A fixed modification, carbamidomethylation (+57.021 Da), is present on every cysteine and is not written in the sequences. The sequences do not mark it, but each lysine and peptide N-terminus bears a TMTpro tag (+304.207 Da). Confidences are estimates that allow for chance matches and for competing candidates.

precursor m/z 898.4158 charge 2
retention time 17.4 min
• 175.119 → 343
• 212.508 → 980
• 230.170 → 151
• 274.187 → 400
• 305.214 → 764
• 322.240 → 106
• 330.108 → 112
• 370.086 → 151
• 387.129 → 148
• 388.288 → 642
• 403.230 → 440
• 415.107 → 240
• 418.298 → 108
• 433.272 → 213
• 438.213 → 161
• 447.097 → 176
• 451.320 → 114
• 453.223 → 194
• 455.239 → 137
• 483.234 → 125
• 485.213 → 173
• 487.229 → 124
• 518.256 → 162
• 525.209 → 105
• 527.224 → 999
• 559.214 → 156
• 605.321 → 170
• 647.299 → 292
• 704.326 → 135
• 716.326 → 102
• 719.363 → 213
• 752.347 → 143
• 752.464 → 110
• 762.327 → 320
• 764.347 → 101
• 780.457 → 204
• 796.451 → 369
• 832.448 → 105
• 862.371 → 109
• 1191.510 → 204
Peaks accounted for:
- 175.12: y_1 +R
- 274.19: y_2 +V
- 403.23: y_3 +E
- 518.26: y_4 +D
- 647.30: y_5 +E
- 762.33: y_6 +D
- 1191.51: y_10
- 433.27: b_1 +Q
- 605.32: b_3 +GD
- 719.36: b_4 +N
- 832.45: b_5 +I
- 305.21: cleaved tag
Best candidate: QGDNISDDEDEVR
Conf.: high
Molecular formula: C65[13C]7H115N19[15N]2O32
Monoisotopic mass: 1794.8193 Da
Error: -1.2 ppm
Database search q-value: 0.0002
Taxon: Rattus norvegicus
Observed mass: 1794.817 Da
Stretches of unproven order: G2-D3, S6-D7

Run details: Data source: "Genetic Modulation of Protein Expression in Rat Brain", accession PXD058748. The sample is from Rattus norvegicus. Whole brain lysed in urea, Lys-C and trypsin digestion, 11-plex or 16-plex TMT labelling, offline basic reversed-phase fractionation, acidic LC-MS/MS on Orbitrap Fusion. The sample: material: whole brain. The protein sample was treated with trypsin for digestion. Mass spectrometer: Orbitrap Fusion. Fragmentation method: HCD.